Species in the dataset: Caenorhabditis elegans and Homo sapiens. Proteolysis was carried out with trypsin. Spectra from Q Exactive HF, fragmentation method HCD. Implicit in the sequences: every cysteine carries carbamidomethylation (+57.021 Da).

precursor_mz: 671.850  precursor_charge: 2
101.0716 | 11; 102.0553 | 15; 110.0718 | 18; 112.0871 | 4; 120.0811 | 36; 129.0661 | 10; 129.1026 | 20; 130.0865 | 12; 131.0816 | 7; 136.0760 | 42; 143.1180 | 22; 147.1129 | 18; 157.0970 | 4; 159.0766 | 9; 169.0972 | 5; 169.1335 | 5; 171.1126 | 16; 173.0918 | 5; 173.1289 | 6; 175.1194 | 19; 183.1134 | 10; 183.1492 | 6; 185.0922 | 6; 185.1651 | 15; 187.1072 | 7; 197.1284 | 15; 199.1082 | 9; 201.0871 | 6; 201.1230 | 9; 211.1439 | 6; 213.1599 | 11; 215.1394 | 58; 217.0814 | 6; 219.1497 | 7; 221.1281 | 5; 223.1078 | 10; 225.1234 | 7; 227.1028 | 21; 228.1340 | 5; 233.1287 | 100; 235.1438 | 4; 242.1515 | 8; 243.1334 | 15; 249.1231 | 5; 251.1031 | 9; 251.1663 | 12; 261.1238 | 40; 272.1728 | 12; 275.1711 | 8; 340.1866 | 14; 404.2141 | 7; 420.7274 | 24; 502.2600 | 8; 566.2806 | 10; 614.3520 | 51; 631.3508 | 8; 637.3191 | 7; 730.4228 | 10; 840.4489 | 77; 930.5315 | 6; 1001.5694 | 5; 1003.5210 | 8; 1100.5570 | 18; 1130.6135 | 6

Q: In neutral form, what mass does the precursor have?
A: First m/z − 1.00728, then × 2: 1341.685 Da.

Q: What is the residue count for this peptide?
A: The peptide has 12 residues.

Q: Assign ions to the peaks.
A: a1 = 102.0553 | y1-H2O = 129.1026 | y1-NH3 = 130.0865 | Imm-Y = 136.0760 | y1 = 147.1129 | y2-NH3 = 187.1072 | a2 = 215.1394 | b2-H2O = 225.1234 | b2 = 243.1334 | y3 = 275.1711 | b3 = 340.1866 | y4 = 404.2141 | y8 2+ = 420.7274 | y9 2+ = 502.2600 | internal-PEPLE = 566.2806 | y6 = 614.3520 | internal-PEPLEA = 637.3191 | y8 = 840.4489 | y9 = 1003.5210 | y10 = 1100.5570

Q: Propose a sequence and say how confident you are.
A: EIPYPEPLEAGK - 0.99

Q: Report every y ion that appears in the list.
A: y1, y3, y4, y6, y8, y9 and y10.

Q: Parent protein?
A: Protein let-418 (let-418, G5EBZ4, Caenorhabditis elegans), residues 381 to 392.

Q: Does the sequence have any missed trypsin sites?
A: No missed cleavages.